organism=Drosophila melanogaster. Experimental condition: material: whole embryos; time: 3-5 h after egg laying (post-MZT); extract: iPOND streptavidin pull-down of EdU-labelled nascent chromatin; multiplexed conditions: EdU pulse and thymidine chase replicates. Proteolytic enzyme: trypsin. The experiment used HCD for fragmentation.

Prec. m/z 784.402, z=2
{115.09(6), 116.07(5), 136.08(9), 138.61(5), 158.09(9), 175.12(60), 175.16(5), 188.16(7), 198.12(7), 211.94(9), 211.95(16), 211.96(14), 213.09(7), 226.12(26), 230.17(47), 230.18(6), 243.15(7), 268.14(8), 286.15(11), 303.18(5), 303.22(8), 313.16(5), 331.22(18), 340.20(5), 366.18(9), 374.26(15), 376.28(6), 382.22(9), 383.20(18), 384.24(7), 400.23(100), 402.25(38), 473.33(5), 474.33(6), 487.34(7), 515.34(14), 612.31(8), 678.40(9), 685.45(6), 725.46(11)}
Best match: (tmt)-TAIYYDPDPQR, 99%
Modified residues: a TMT 6/10/11-plex tag on the N-terminus
Elemental formula: C68[13C]4H107N16[15N]O22
Monoisotopic mass: 1566.7881 Da
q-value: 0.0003
Order taken from the database: Y5-D6, P7-D8
Peak labels:
immonium Y 136.08
y(1)-NH3+ 158.09
y(1)+ 175.12
int(PQ-CO) 198.12
int(DP) 213.09
int(PQ) 226.12
intact tag 230.17
y(2)-NH3+ 286.15
y(2)+ 303.18
a(1)+ 303.22
b(1)+ 331.22
a(2)+ 374.26
y(3)-H2O+ 382.22
y(3)-NH3+ 383.20
b(2)-H2O+ 384.24
y(3)+ 400.23
b(2)+ 402.25
a(3)+ 487.34
b(3)+ 515.34
y(5)+ 612.31
b(4)+ 678.40